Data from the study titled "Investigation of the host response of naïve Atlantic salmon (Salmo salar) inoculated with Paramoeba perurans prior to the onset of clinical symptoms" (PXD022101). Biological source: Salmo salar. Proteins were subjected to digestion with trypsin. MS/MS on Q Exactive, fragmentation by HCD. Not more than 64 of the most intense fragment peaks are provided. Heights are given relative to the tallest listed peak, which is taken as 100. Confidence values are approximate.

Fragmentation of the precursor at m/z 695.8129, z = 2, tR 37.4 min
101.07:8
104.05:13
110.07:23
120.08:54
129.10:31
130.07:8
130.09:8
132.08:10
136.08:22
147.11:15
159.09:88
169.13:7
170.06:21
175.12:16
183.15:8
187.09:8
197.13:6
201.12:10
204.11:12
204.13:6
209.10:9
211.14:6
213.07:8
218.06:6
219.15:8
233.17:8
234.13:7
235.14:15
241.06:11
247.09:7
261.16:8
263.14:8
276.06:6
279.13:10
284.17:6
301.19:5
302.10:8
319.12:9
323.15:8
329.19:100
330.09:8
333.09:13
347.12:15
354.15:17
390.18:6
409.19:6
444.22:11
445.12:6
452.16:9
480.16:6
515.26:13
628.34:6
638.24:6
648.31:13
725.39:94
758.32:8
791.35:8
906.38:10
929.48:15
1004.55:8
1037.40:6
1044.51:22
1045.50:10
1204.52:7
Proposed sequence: WC(cam)DGFPIAN(deam)GPR, probability 0.99
PTMs: carbamidomethylation on C2 and deamidation on N9
Chemical formula: C62H87N17O18S
Calculated mass: 1389.6136 Da
Mass error: -1.7 ppm
Matched intensity: 51%
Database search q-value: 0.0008
Protein match: Carbonic anhydrase (CAHZ, B5X3I8)
Location: 16-27
Taxon: Salmo salar
Measured neutral mass: 1389.611 Da
Peak annotations: {"329.19": "y3", "725.39": "y7", "159.09": "imm(W)", "120.08": "imm(F)", "1044.51": "y10", "175.12": "y1", "347.12": "b2", "929.48": "y9", "333.09": "int C(cam)DG", "515.26": "y5", "444.22": "y4", "319.12": "a2", "183.15": "int PI-CO", "480.16": "int C(cam)DGF", "628.34": "y6", "276.06": "int C(cam)D", "211.14": "int PI"}